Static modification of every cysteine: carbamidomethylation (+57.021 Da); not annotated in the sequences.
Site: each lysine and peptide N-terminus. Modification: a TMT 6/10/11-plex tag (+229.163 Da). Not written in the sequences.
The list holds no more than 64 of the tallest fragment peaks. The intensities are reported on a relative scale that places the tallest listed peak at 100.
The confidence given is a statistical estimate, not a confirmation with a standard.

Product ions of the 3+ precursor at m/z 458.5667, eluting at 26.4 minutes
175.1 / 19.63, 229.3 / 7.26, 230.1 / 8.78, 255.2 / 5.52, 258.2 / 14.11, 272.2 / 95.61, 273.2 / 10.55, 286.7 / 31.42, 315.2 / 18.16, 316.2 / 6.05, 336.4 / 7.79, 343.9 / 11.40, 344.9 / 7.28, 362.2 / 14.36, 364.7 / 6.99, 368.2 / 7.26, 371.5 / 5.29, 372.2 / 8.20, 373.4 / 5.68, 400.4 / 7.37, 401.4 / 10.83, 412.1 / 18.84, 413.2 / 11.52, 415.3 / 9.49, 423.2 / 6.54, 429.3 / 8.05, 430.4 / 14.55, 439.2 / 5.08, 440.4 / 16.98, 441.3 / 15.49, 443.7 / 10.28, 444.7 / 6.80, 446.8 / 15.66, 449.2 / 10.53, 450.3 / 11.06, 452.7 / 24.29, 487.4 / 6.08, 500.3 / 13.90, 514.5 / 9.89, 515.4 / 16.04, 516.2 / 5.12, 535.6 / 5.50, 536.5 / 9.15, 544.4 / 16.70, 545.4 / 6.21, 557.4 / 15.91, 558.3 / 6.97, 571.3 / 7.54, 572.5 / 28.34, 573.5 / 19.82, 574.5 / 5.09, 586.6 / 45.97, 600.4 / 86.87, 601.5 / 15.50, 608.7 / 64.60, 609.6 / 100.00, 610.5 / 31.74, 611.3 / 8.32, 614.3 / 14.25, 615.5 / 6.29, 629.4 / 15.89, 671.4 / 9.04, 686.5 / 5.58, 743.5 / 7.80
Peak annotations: y1 at 175.1, b3 at 401.4, b5 at 515.4, b6 at 572.5, b7 at 629.4, b7(2+) at 315.2, b8 at 686.5, b8(2+) at 343.9, b9 at 743.5, b9(2+) at 372.2, b11(2+) at 429.3, b14(2+) at 600.4, b4-H2O at 440.4, y10(2+) or a4 at 430.4, y14(2+) or a6 at 544.4, b5 iso1 at 516.2
Candidate sequences:
1. GGGGGGGGGGGGRER (99%)
Calculated mass: 1372.6759 Da | Bond coverage: 8 of 14 | Protein: Splicing factor U2AF 35 kDa subunit (U2AF1, Q01081) | Protein positions: 212-226 | Precursor neutral mass: 1372.678 Da

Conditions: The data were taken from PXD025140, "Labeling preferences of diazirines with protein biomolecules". Sample origin: Homo sapiens. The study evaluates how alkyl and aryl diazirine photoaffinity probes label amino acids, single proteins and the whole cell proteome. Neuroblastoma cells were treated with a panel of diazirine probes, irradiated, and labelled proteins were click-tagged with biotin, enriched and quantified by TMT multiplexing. Sample details: strain: SK-N-SH; material: cells; extract: streptavidin enrichment of probe-labelled proteins, tryptic peptides; fraction: fraction 1. Proteins were subjected to digestion with trypsin. Fragmentation was carried out by CID, with Orbitrap Fusion as the instrument. Fragment masses are of low resolution, good to about 0.5 m/z.